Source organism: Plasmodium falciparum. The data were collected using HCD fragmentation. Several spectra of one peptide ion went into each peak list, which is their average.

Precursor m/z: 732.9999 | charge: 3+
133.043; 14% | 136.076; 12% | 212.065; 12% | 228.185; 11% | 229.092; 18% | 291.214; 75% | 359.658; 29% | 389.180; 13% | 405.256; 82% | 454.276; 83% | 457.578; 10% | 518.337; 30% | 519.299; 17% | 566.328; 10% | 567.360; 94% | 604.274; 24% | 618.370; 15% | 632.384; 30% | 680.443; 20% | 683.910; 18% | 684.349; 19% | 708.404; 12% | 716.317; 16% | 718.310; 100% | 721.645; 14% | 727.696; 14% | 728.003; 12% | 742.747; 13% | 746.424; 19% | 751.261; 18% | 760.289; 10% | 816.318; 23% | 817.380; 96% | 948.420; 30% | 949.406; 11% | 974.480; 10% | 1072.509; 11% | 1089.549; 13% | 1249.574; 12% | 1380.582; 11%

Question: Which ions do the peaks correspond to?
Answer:
mz,ion
291.214,y1 +K(itraq4)
405.256,y2 +N
518.337,y3 +I
632.384,y4 +N
746.424,y5 +N
1089.549,y8 +DNN
1249.574,y9 +C(cam)
1380.582,y10 +M
389.180,b2 +(itraq4)-ED
604.274,b4 +TN
718.310,b5 +N
817.380,b6 +V
948.420,b7 +M
1072.509,y8-NH3
229.092,internal NN
133.043,imm(C(cam))

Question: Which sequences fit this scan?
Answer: (itraq4)-EDTNNVMC(cam)DNNNNINK(itraq4)
Match probability: 0.99
Alternatives: none

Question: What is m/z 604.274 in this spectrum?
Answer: For m/z 604.274, the assignment is b4: the first 4 residues (EDTN), charge 1+.

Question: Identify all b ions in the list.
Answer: b2, b4, b5, b6 and b7.

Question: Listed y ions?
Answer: y1, y2, y3, y4, y5, y8, y9 and y10.